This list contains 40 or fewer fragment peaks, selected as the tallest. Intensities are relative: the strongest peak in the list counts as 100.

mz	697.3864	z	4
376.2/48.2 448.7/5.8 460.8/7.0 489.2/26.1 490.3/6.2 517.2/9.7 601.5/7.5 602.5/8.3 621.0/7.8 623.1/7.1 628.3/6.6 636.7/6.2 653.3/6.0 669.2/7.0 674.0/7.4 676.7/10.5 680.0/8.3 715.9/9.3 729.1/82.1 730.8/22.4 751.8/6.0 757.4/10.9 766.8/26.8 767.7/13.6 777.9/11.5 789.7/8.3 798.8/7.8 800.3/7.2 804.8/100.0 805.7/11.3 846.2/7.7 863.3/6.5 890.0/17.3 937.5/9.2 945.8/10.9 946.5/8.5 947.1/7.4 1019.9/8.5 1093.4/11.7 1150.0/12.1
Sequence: [+229.1629]-TPTVEYIC[+57.0215]TQQNILFM[+15.9949]LLK[+229.1629]
Est. probability: 0.90
Calculated mass: 2785.5164 Da
Backbone bonds with an ion: 7 of 18
Taxon: Homo sapiens
Labelled peaks: y1 = 376.2, y5²⁺ = 448.7, y2 = 489.2, y2 iso1 = 490.3, y3 = 602.5, b4 = 628.3, b5 = 757.4, b14²⁺ = 945.8, b15²⁺ = 1019.9, b16²⁺ = 1093.4, b17²⁺ = 1150.0

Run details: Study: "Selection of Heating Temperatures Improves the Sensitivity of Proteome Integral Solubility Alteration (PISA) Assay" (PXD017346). Sample from Homo sapiens. The sample: material: cell line lysate. The protease used was trypsin. Instrument: Orbitrap Fusion, CID. Fragment tolerance: 0.5 m/z.